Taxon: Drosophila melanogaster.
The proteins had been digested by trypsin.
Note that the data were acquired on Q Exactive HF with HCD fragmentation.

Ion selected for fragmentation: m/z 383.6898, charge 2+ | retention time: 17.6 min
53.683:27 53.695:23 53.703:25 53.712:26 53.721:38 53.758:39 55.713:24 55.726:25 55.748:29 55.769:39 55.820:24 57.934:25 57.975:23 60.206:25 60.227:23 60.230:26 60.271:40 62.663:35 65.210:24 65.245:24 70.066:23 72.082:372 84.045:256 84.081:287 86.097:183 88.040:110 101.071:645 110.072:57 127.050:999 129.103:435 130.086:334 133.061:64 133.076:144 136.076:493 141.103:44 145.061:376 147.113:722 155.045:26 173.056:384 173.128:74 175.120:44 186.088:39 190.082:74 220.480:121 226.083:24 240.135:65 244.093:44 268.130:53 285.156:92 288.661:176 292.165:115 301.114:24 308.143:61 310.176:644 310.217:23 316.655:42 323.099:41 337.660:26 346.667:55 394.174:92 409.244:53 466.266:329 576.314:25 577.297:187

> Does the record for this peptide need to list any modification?
Modifications to report: none.

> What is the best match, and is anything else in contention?
GDQGVYK
Probability correct: 0.99
Close rivals: n/a

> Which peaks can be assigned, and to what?
m/z 72.08: Imm-V
m/z 84.05: Imm-Q-NH3
m/z 84.08: Imm-K-NH3
m/z 88.04: Imm-D
m/z 101.07: Imm-Q
m/z 129.10: y1-H2O
m/z 130.09: y1-NH3
m/z 136.08: Imm-Y
m/z 145.06: a2
m/z 147.11: y1
m/z 155.05: b2-H2O
m/z 173.06: b2
m/z 186.09: internal QG
m/z 244.09: internal DQ
m/z 285.16: internal QGV
m/z 292.17: y2-H2O
m/z 301.11: b3
m/z 310.18: y2
m/z 346.67: y6-NH3++
m/z 409.24: y3
m/z 466.27: y4
m/z 577.30: y5-NH3

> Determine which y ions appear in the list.
y1, y2, y3 and y4.

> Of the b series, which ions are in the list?
b2 and b3.